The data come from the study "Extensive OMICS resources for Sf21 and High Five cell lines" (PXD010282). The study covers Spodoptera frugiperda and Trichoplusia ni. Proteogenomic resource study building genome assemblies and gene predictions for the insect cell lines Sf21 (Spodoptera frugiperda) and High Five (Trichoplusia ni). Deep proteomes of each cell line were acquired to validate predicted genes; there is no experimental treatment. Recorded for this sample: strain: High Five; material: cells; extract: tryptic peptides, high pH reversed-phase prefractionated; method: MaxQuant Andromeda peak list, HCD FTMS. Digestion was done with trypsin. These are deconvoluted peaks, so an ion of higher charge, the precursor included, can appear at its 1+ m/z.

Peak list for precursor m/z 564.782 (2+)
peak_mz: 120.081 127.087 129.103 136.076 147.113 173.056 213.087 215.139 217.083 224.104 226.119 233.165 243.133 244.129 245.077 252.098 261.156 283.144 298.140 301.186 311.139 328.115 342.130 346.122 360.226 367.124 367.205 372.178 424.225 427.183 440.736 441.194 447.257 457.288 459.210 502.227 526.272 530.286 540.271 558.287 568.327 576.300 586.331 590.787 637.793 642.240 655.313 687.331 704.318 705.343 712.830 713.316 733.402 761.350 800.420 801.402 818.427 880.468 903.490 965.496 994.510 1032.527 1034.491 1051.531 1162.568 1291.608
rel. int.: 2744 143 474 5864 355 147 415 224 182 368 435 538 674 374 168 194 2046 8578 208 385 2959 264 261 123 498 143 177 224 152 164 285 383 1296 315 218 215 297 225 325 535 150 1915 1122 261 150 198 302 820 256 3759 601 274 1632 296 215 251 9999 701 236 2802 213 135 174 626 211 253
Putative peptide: YFLEESVNK
Estimated confidence: 99%
Modifications: none
Formula: C52H77N11O17
Bond coverage: 8 of 8
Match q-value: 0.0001
Neutral mass: 1127.549 Da
What each peak is: y1 = 147.113, y2 = 261.156, y3 = 360.226, y4 = 447.257, y5 = 576.300, y6 = 705.343, y7 = 818.427, y8 = 965.496, b2 = 311.139, b3 = 424.225, y1-H2O = 129.103, y2-NH3 = 244.129, y5-H2O = 558.287, y6-H2O = 687.331, y7-H2O = 800.420, y7-NH3 = 801.402, a2 = 283.144, internal-LE-CO = 215.139, internal-ES = 217.083, internal-LE = 243.133, internal-LEE = 372.178, internal-LEES = 459.210, imm(F) = 120.081, imm(Y) = 136.076